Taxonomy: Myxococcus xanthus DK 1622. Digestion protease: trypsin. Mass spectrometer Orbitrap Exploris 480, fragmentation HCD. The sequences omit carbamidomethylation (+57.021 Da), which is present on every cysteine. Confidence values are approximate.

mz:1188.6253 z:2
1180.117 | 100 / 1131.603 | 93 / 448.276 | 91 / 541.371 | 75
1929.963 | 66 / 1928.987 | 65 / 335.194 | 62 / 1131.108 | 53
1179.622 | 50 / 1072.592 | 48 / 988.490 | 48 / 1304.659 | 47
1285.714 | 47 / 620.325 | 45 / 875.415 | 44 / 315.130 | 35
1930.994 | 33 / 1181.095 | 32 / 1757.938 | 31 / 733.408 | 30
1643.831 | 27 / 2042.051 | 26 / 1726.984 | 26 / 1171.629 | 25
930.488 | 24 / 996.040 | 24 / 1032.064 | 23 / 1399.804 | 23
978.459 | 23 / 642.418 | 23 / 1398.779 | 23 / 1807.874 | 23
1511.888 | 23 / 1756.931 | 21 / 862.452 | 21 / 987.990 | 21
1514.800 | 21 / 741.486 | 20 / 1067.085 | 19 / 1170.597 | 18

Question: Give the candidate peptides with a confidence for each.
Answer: DQAATYSQLLGRPIEIGDISTK, high, 99%

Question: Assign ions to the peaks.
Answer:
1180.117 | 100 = p-NH3++ / 1131.603 | 93 = y21++ isotope / 448.276 | 91 = y4 / 541.371 | 75 = ?
1929.963 | 66 = ? / 1928.987 | 65 = b18 / 335.194 | 62 = y3 / 1131.108 | 53 = y21++
1179.622 | 50 = p-H2O++ / 1072.592 | 48 = y10 / 988.490 | 48 = ? / 1304.659 | 47 = b12
1285.714 | 47 = y12 / 620.325 | 45 = y6 / 875.415 | 44 = ? / 315.130 | 35 = b3
1930.994 | 33 = ? / 1181.095 | 32 = ? / 1757.938 | 31 = b16 isotope / 733.408 | 30 = y7
1643.831 | 27 = b15 / 2042.051 | 26 = b19 / 1726.984 | 26 = y16 / 1171.629 | 25 = ?
930.488 | 24 = ? / 996.040 | 24 = y18++ / 1032.064 | 23 = ? / 1399.804 | 23 = ?
978.459 | 23 = b9 / 642.418 | 23 = ? / 1398.779 | 23 = y13 / 1807.874 | 23 = ?
1511.888 | 23 = y14 / 1756.931 | 21 = b16 / 862.452 | 21 = y8 / 987.990 | 21 = ?
1514.800 | 21 = b14 / 741.486 | 20 = ? / 1067.085 | 19 = y20++ / 1170.597 | 18 = ?

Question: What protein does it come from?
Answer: AsmA family protein (MXAN_0182, Q1DFV8), residues 44 to 65.

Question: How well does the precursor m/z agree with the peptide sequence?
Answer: +1.2 ppm, based on a calculated m/z of 1188.6239.

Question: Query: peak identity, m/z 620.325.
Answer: The signal at m/z 620.325 is annotated y6: the last 6 residues (GDISTK), charge 1+.

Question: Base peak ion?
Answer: m/z: 1180.117 | Ion: p-NH3++ | Description: the whole peptide after loss of ammonia